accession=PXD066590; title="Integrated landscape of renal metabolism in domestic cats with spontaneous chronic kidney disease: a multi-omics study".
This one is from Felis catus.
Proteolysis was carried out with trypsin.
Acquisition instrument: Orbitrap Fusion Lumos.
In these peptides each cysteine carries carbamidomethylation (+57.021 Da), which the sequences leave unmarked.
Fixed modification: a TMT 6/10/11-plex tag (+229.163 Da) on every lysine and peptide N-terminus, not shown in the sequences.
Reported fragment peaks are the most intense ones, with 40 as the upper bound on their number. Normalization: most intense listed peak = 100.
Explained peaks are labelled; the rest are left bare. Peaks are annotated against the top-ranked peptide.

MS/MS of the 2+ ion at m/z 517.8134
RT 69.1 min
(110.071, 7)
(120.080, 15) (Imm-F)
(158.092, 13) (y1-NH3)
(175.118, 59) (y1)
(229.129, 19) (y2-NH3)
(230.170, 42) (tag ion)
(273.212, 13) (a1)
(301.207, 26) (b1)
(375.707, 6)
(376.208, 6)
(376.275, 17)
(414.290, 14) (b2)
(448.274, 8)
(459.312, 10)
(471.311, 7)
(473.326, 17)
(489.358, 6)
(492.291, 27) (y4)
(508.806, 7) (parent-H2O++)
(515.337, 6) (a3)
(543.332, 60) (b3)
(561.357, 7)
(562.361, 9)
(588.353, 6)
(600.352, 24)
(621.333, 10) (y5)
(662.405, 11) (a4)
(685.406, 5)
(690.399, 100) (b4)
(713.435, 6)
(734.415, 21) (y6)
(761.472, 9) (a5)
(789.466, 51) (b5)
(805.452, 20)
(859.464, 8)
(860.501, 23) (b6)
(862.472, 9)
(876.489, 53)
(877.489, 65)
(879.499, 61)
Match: ALEFVAR (confidence 99%)
Mods: only the fixed ones
Calculated mass: 1033.6123 Da
Mass error: -0.1 ppm
Intensity explained: 60%
Cleavages seen: 6 of 6
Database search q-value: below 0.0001
Protein: Collagen type VI alpha 3 chain (COL6A3, A0ABI7X184)
Residues: 1313-1319
Observed mass: 1033.612 Da
Order not fixed by the main ion series: none